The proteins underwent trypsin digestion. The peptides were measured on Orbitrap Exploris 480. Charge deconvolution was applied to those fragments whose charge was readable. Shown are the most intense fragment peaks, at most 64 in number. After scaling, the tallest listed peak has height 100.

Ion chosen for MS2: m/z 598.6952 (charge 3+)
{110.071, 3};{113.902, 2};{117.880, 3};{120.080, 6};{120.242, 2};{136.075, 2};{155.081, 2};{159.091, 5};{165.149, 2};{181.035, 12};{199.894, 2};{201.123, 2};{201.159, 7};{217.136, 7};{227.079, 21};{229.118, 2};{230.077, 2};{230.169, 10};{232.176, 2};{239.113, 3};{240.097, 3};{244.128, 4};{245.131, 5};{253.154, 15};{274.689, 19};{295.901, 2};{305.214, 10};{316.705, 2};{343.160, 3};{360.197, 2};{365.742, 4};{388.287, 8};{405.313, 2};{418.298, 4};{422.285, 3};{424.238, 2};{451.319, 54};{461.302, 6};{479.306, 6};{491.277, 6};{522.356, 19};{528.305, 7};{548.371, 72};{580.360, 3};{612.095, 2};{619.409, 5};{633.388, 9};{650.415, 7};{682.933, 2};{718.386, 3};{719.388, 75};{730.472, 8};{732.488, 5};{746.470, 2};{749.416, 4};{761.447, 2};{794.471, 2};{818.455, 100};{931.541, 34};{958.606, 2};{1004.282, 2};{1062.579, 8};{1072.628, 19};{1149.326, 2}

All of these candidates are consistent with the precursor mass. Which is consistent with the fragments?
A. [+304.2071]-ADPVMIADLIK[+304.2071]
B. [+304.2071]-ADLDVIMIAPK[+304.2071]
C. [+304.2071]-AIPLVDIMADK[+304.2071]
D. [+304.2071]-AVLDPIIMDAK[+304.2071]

Result: B, [+304.2071]-ADLDVIMIAPK[+304.2071]. For the b and y ions, the match counts are 4 for A, 10 for B, 1 for C and 2 for D.

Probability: 0.99
Labelled peaks: b5 (818.455), b4 (719.388), y2 (548.371), y1 (451.319), b6 (931.541), y2^2 (274.689), cleaved tag (305.214), b7 (1062.579), internal IM-CO (217.136), b2 (491.277), internal IM (245.131), y4 (732.488), y3 (619.409), internal DL-CO (201.123), internal DL (229.118)